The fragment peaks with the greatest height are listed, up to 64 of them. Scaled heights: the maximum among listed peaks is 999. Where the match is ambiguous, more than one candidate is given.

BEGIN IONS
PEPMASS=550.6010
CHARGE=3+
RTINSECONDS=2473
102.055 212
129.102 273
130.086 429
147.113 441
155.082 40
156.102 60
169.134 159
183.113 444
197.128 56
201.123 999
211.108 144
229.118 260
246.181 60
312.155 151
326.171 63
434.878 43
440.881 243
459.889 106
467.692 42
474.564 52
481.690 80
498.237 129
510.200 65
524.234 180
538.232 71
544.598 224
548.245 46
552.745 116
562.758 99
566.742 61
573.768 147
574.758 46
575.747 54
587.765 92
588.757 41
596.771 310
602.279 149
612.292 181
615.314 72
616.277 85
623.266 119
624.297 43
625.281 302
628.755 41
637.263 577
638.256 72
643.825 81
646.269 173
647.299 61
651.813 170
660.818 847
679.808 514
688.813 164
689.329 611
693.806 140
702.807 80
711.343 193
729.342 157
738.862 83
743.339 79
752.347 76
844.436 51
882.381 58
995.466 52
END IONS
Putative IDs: no confident match

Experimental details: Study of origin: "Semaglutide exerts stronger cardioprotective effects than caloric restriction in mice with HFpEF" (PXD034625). Taxonomy: Mus musculus. The proteins had been digested by trypsin. Tandem mass spectra were obtained by HCD.